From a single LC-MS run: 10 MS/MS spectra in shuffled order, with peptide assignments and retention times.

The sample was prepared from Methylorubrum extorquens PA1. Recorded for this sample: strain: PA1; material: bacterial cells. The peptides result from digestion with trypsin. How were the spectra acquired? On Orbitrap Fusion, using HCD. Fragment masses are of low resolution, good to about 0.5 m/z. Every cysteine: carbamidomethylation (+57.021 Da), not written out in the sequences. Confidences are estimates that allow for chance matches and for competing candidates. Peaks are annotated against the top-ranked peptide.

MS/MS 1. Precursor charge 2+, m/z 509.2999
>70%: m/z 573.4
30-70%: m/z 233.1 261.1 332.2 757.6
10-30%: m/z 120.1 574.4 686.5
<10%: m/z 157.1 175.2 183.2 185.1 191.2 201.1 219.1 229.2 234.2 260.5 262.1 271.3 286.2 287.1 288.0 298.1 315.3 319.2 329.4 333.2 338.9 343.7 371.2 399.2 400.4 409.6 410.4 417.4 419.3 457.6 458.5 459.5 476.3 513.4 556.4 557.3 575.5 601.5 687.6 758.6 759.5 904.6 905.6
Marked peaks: y1 +R 175.2; y4 +GMI 476.3; y5 +P 573.4; y5++ 287.1; y6 +L 686.5; y7 +A 757.6; y8 +F 904.6; b2 +LF 261.1; b3 +A 332.2; y1-H2O 157.1; y5-NH3 556.4; a2 233.1; a4 417.4; F immonium 120.1; y5-NH3 13C 557.3; y5 13C 574.4; y6 13C 687.6; y7 13C 758.6; y8 13C 905.6
Top candidate: LFALPGMIR, probability 99%
Elution time: 79.3 minutes

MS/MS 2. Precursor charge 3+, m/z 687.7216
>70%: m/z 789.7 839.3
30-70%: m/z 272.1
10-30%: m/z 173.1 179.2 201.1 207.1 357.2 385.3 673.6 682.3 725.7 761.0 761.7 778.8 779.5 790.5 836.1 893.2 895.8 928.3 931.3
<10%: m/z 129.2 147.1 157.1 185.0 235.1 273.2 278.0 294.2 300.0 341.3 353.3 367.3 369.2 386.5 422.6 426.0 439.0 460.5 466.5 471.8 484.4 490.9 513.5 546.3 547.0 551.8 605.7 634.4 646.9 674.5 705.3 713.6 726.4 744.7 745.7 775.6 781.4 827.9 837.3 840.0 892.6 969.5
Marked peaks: y1 +K 147.1; y2 +F 294.2; y13++ 725.7; y14++ +A 761.0; y15++ +G 789.7; y16++ +V 839.3; y17++ +L 895.8; y18++ +A 931.3; b2 +SI 201.1; b3 +A 272.1; b4 +L 385.3; b5 +V 484.4; b16++ 778.8; b4-H2O 367.3; a2 173.1; a4 357.2
Top candidate: SIALVGASANPARPSYIVFK, probability 99%
Elution time: 68.4 minutes

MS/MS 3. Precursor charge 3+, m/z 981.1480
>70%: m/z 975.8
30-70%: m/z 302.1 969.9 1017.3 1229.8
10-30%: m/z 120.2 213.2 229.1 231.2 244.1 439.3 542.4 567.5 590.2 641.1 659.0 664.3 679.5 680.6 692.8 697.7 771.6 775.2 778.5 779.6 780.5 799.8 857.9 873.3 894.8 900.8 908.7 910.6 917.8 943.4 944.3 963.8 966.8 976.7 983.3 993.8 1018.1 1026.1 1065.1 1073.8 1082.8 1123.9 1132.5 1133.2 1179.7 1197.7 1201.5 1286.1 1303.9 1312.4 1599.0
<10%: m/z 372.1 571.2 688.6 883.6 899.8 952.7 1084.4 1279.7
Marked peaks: y3 +PDA 302.1; y4 +H 439.3; y5 +K 567.5; y6 +L 680.6; y7 +V 779.6; y9 +TL 993.8; y12 +TNA 1279.7; y14++ +GG 697.7; y16++ +GF 799.8; y20++ 1017.3; y21++ +M 1082.8; y22++ +V 1132.5; y25++ +LGH 1286.1; b3 +DGA 244.1; b4 +Q 372.1; b6 +LG 542.4; b7 +H 679.5; b8 +V 778.5; b12 1197.7; b15++ +FGF 775.2; y14-H2O++ 688.6; y17++ or b18-H2O++ 873.3; F immonium 120.2
Top candidate: DGAQLGHVMSNSFGFGGTNATLVLKHPDA, probability 99%
Elution time: 75.6 minutes

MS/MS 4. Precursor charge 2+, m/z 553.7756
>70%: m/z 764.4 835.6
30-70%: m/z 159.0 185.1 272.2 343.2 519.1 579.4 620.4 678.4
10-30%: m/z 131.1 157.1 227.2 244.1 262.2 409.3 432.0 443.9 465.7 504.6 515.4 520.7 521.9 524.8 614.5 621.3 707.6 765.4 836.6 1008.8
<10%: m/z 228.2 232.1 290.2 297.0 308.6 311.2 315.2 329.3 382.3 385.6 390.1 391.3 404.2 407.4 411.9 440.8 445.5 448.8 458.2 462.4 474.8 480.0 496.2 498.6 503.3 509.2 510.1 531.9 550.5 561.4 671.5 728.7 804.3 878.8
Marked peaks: y2 +SR 262.2; y3 +E 391.3; y4 +A 462.4; y5 +G 519.1; y6 +T 620.4; y7 +S 707.6; y8 +G 764.4; y9 +A 835.6; y10++ +L 474.8; b2 +SA 159.0; b3 +L 272.2; b4 +A 343.2; y1-H2O 157.1; b5-H2O 382.3; a2 131.1; a4 315.2; a3 or y2-H2O 244.1; y6 13C 621.3; y8 13C 765.4; y9 13C 836.6
Top candidate: SALAGSTGAESR, probability 99%
Elution time: 15.6 minutes

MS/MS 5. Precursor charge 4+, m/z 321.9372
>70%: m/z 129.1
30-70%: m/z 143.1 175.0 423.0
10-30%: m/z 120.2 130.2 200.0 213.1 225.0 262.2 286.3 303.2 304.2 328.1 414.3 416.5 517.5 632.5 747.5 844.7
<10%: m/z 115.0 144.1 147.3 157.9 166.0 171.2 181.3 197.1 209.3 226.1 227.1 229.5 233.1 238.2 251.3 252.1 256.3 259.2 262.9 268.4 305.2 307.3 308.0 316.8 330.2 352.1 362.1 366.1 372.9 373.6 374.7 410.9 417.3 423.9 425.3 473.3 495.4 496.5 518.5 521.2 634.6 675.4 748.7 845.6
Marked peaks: y1 +R 175.0; y2 +K 303.2; y3 +I 416.5; y4 +T 517.5; y5 +D 632.5; y6 +D 747.5; y7 +P 844.7; y7++ 423.0; b2 +GL 171.2; y2-NH3 286.3; a2 143.1; y6 13C 748.7; y7 13C 845.6
Top candidate: GLAAKPDDTIKR, probability 99%
Elution time: 17.5 minutes

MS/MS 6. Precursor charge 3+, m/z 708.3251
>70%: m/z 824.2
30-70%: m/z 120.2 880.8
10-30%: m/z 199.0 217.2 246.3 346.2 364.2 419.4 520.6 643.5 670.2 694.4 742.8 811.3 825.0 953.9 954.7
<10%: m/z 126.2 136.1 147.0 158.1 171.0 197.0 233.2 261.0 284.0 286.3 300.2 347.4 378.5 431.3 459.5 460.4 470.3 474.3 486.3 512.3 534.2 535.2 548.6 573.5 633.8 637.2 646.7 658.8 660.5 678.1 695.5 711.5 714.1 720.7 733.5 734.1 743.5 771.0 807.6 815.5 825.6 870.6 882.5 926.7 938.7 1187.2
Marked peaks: y3 +IMR 419.4; y5 +CD 694.4; y6 +I 807.6; y10++ 678.1; y11++ +E 742.8; y12++ +Y 824.2; y13++ +L 880.8; y14++ +F 953.9; b2 +ES 217.2; b3 +F 364.2; b10++ 658.8; y11-H2O++ 733.5; b3-H2O 346.2; F immonium 120.2; Y immonium 136.1; y5 13C 695.5
Top candidate: ESFLYERFDEICDIMR, probability 99%
Elution time: 91.4 minutes

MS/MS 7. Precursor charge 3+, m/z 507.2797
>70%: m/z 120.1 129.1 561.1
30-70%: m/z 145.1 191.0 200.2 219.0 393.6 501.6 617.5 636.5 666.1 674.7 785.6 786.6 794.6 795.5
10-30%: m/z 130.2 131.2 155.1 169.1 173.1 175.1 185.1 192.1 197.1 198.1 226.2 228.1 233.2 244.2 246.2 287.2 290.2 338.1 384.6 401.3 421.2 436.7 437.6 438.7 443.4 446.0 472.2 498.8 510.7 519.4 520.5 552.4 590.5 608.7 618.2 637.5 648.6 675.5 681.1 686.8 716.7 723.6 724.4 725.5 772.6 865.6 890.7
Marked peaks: y1 +R 175.1; y3 +VF 421.2; y4 +V 520.5; y5 +K 648.6; y7 +QN 890.7; y7++ 446.0; y8++ +E 510.7; y9++ +T 561.1; y10++ +L 617.5; y11++ +N 674.7; b2 +AT 173.1; b3 +N 287.2; b2-H2O 155.1; a2 145.1; F immonium 120.1
Top candidate: ATNLTEQNKVVFR, probability 99%
Elution time: 36.5 minutes

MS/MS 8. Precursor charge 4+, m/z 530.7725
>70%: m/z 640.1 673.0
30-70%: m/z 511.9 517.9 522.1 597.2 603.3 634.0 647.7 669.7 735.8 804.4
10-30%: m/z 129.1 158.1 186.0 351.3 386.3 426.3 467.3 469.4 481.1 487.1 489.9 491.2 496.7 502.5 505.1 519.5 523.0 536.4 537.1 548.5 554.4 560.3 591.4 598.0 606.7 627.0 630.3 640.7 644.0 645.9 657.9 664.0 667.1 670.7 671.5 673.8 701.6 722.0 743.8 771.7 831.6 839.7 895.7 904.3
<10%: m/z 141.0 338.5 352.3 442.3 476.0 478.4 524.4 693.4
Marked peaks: y13++ 735.8; y15++ +AH 839.7; y16++ +E 904.3; y16+++ 603.3; y18+++ +AQ 669.7; b2 +NA 186.0; b9++ 476.0; b14+++ 517.9; y1-H2O 129.1; a2 158.1; b8++ or b4-NH3 426.3; b15++ or y14++ 804.4
Top candidate: NAQEAHEAVRPTDMGRLPK, probability 99%
Elution time: 27.8 minutes

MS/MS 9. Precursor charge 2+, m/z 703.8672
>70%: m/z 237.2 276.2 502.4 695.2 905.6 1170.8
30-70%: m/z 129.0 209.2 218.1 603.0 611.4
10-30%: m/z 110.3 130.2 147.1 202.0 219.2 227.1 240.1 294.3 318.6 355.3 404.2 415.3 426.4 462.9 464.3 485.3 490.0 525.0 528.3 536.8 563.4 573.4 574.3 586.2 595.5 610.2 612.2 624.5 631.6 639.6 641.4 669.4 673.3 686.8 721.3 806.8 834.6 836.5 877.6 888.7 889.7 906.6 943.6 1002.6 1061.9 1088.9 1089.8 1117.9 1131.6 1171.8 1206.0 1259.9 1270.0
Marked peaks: y2 +KE 276.2; y4 +PE 502.4; y5 +A 573.4; y8 +EQI 943.6; y11 +GGL 1170.8; y11++ 586.2; y12 +V 1270.0; b2 +HV 237.2; b3 +G 294.3; b5 +GL 464.3; b7 +EQ 721.3; b8 +I 834.6; b9 +A 905.6; b10 +P 1002.6; b11 +E 1131.6; b12 +K 1259.9; y4-NH3 485.3; y6-NH3 669.4; b9-NH3 888.7; a2 209.2; precursor-H2O++ 695.2; y5 13C 574.3; b9-NH3 13C 889.7; b9 13C 906.6; y11 13C 1171.8
Top candidate: HVGGLEQIAPEKE, probability 99%
Elution time: 34.6 minutes

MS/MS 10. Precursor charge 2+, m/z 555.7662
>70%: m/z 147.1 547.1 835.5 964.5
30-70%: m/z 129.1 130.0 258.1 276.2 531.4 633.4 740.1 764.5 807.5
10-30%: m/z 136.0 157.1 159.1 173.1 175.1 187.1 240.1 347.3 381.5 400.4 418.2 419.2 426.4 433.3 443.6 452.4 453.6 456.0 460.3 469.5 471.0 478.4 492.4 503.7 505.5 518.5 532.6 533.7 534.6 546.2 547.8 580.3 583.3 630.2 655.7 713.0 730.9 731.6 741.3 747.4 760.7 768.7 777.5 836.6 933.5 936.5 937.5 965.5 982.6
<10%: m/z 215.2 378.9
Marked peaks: y1 +K 147.1; y2 +E 276.2; y3 +A 347.3; y4 +M 478.4; y7 +EAE 807.5; b3 +RFE 433.3; b5 +AE 633.4; b6 +M 764.5; b7 +A 835.5; b8 +E 964.5; y4-H2O 460.3; b6-NH3 747.4; a1 or y1-H2O 129.1; y8-H2O or a8 936.5; precursor-H2O++ 547.1; b7 13C 836.6; b8 13C 965.5
Top candidate: RFEAEMAEK, probability 99%
Elution time: 20.4 minutes